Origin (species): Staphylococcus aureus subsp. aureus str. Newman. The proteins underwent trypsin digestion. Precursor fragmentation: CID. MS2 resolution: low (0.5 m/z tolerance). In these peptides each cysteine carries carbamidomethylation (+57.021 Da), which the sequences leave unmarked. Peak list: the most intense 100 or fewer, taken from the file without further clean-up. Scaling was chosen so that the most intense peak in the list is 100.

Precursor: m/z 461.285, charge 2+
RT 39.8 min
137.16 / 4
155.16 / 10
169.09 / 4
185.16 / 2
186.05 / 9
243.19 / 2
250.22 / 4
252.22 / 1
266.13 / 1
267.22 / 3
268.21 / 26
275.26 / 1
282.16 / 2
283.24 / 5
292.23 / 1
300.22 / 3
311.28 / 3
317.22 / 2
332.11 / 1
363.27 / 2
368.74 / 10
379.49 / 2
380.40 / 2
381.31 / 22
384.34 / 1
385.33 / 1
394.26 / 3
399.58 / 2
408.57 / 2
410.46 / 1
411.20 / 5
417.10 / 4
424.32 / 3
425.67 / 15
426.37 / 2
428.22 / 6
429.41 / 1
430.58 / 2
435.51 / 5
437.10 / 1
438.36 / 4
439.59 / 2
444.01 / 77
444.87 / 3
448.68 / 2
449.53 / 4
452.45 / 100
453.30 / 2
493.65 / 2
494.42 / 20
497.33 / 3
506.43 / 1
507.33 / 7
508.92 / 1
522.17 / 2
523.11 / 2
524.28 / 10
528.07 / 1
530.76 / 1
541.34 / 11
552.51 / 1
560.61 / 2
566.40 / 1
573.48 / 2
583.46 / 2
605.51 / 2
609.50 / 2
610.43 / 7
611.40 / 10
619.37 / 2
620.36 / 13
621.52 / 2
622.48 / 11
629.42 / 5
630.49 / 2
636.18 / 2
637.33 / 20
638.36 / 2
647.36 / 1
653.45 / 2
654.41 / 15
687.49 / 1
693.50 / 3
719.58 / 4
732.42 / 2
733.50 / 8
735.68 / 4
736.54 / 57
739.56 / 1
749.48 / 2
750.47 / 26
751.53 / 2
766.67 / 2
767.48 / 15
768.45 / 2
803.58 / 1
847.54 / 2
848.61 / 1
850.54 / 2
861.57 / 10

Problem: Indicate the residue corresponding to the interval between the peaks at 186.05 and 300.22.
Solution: The distance between the peaks is 114.17, which fits the residue mass of asparagine (N), 114.04.

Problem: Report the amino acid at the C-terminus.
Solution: Lysine [K].

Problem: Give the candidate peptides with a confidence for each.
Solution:
1. ANNQIILK[Label:13C(6)15N(2)] (confidence 99%)

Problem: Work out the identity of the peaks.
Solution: 137.16 y1-H2O; 155.16 y1; 169.09 b2-NH3; 186.05 b2; 250.22 y2-H2O; 268.21 y2; 283.24 b3-NH3; 300.22 b3; 368.74 y6(2+); 381.31 y3; 411.20 b4-NH3; 425.67 y7(2+); 428.22 b4; 429.41 b4 M+1; 452.45 precursor-H2O(2+); 494.42 y4; 524.28 b5-NH3; 541.34 b5; 622.48 y5; 637.33 b6-NH3; 638.36 b6-NH3 M+1; 654.41 b6; 719.58 y6-NH3; 736.54 y6; 749.48 b7-H2O; 750.47 b7-NH3; 751.53 b7-NH3 M+1; 767.48 b7; 768.45 b7 M+1

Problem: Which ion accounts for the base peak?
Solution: The signal at m/z 452.45 is annotated precursor-H2O(2+): the whole peptide after loss of water.

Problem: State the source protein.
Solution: Phosphoribosylformylglycinamidine synthase subunit PurQ (purQ, P65904), residues 158 to 165.